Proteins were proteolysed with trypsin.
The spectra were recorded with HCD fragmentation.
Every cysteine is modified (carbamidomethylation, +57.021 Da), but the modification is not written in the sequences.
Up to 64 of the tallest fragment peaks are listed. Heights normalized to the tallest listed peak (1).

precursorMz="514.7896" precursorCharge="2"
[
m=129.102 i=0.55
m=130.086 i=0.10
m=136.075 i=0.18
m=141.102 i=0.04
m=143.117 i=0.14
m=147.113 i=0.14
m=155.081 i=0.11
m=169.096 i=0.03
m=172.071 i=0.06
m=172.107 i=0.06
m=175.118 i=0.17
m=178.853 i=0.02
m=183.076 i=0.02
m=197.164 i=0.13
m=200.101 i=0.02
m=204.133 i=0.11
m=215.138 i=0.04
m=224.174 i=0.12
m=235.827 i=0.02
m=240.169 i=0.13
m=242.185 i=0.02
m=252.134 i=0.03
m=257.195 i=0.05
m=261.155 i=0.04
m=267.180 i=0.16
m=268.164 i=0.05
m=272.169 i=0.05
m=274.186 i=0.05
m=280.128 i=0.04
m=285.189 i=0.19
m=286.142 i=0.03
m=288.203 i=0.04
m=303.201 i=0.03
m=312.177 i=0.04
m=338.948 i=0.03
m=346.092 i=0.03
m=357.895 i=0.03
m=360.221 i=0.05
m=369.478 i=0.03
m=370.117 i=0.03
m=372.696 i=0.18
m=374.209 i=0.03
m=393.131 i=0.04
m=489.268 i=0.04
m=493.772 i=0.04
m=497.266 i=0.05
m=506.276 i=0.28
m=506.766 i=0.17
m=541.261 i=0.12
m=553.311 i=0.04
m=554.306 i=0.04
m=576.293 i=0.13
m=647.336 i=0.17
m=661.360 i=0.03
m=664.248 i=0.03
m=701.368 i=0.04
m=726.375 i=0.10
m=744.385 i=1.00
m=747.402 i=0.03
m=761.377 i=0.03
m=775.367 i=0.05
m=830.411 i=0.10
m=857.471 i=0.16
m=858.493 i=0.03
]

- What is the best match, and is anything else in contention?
  (+43.01)-KLPASEGVGK (prob. 99%)

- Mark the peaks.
  - y1-H2O, 129.102
- y1-NH3, 130.086
- internal PA-CO, 141.102
- y1, 147.113
- internal PA, 169.096
- b1, 172.107
- y2, 204.133
- a2, 257.195
- b2-H2O, 267.180
- b2-NH3, 268.164
- b2, 285.189
- y3, 303.201
- y4, 360.221
- y8²⁺, 372.696
- y5, 489.268
- precursor-NH3²⁺, 506.276
- internal PASEGV, 541.261
- y6, 576.293
- y7, 647.336
- b7, 726.375
- y8, 744.385
- y9, 857.471

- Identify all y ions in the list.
  y1, y2, y3, y4, y5, y6, y7, y8 and y9.

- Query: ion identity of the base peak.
  You are looking at y8 at m/z 744.385, which corresponds to the last 8 residues (PASEGVGK), charge 1+.

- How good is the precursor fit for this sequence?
  The computed m/z is 514.7904; the error is therefore -1.5 ppm.

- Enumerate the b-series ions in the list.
  b1, b2 and b7.